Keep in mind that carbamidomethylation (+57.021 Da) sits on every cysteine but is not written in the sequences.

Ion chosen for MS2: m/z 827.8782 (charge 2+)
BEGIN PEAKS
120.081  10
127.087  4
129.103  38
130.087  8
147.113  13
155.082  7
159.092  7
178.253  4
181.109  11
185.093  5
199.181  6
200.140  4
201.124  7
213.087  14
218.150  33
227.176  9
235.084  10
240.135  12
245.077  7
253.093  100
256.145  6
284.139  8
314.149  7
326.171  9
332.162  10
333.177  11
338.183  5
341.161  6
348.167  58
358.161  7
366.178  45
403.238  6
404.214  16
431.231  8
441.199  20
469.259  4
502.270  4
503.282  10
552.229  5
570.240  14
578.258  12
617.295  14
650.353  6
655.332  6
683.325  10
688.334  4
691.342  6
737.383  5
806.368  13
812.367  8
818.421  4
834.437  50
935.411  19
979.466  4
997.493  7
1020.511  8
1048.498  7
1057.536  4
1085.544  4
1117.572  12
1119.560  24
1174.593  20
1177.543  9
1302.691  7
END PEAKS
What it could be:
1. GSDFEPGFWDSLAAR | 60%
2. anything else | 40%
What each peak is: y_7 = 818.42; y_10 = 1119.56; immonium F = 120.08; immonium W = 159.09
Likely also present: HDIPDLDELEKGPWPSFVADAK, charge 3, m/z 827.08; its peaks: y_1 = 147.11; y_2 = 218.15; b_2 = 253.09; y_3 = 333.18; b_3 = 366.18; y_4 = 404.21; y_5 = 503.28; b_5 = 578.26; y_6 = 650.35; b_6 = 691.34; y_7 = 737.38; b_7 = 806.37; y_8 = 834.44; b_8 = 935.41; y_9 = 1020.51; b_9 = 1048.50; y_10 = 1117.57; y_11 = 1174.59; b_10 = 1177.54; y_12 = 1302.69

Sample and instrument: Origin (species): Moorella thermoacetica ATCC 39073. Recorded for this sample: strain: ATCC 39073. Digestion enzyme: trypsin. Setup: Orbitrap Fusion Lumos, HCD.